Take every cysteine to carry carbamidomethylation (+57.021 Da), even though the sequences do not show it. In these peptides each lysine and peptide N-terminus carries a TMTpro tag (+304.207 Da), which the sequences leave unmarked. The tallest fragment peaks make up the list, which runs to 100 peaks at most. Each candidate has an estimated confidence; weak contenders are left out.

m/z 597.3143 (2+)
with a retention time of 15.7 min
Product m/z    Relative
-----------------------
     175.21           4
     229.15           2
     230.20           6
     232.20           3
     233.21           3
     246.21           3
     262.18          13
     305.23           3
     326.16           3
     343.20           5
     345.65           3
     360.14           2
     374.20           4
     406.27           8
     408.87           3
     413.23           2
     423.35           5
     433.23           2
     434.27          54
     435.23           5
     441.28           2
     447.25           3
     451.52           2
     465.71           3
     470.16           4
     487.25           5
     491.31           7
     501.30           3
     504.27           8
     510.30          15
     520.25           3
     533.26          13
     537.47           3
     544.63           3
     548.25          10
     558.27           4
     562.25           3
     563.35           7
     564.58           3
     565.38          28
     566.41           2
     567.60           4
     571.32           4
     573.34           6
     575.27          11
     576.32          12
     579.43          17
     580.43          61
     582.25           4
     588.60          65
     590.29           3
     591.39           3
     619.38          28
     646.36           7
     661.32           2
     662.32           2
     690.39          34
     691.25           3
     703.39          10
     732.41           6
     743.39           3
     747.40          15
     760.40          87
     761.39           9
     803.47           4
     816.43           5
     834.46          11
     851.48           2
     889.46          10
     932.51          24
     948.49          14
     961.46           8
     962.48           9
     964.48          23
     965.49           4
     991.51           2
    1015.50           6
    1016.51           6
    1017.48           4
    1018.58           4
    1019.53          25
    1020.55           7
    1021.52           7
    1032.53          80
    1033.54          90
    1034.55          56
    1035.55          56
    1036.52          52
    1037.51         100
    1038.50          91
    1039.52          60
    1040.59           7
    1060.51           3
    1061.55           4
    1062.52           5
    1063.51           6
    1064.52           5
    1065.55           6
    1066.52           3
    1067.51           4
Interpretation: EGGAAGSNAR, confident
Formula: C41[13C]7H81N15[15N]2O18
Monoisotopic mass: 1192.6121 Da
Backbone bonds with an ion: 9 of 9
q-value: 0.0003
From protein: WAS/WASL-interacting protein family member 3 (Wipf3, Q9Z0G8)
Protein positions: 82-91
Taxon: Rattus norvegicus
Neutral mass: 1192.614 Da
Stretches of unproven order: none
Peak assignments:
- y(1), 175.21
- y(2)-NH3, 229.15
- y(2), 246.21
- y(3), 360.14
- a(1), 406.27
- b(1), 434.27
- b(1)+i, 435.23
- y(4), 447.25
- y(5)-NH3, 487.25
- b(2), 491.31
- y(5), 504.27
- a(3), 520.25
- b(3), 548.25
- y(6)-NH3, 558.27
- y(6), 575.27
- parent-H2O^2, 588.60
- b(4), 619.38
- y(7), 646.36
- b(5), 690.39
- b(5)+i, 691.25
- y(8), 703.39
- y(9)-NH3, 743.39
- b(6), 747.40
- y(9), 760.40
- y(9)+i, 761.39
- b(7)-H2O, 816.43
- b(7), 834.46
- b(8), 948.49
- b(9), 1019.53
- b(9)+i, 1020.55

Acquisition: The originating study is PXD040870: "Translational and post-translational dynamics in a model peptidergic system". The sample comes from Rattus norvegicus. Sample details: strain: Sprague Dawley; material: supraoptic nucleus (neuronal cell bodies); group: treatments mixed within TMT plex: control and 48 h water deprivation; fraction: 13. Proteolysis was carried out with trypsin. Instrument and fragmentation method: Orbitrap Fusion Lumos, CID. Fragment m/z values are accurate only to about 0.5.